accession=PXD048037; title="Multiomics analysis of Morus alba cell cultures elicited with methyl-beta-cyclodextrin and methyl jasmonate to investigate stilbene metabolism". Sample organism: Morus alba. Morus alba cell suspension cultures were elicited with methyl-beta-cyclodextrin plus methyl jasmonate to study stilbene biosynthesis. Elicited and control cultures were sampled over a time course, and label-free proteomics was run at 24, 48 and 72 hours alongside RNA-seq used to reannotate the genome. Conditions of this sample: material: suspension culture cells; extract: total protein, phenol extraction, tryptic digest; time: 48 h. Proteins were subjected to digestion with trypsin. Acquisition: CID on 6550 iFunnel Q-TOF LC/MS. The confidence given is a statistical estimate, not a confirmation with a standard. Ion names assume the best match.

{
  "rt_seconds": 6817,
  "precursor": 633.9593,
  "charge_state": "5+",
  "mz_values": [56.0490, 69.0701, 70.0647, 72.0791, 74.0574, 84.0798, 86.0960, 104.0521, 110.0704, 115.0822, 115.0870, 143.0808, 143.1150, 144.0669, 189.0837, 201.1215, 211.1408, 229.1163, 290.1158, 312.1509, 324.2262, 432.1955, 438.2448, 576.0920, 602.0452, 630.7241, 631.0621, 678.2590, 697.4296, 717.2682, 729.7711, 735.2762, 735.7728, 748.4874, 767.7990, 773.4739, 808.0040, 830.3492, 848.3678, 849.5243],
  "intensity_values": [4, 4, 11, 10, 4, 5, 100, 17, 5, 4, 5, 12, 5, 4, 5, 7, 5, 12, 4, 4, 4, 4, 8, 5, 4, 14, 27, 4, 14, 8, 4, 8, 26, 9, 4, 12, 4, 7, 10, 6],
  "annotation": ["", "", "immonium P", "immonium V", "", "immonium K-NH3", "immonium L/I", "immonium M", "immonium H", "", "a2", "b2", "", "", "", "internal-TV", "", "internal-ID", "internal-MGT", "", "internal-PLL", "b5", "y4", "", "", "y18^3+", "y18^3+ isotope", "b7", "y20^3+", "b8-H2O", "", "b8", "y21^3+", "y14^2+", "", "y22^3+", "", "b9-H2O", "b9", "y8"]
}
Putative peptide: AAMGTMDGIIDTVSAVHPLLPLIGLLKPHGK
ID confidence: fairly high
Modified residues: none
Formula: C143H241N37O39S2
Error: +4.6 ppm
Matched intensity: 85%
Bond coverage: 11 of 30
Neutral mass: 3164.760 Da
Residues whose order the peaks leave open: M3-T5, M6-D7, T12-V13, S14-H17, P18-I23, G24-K27, P28-K31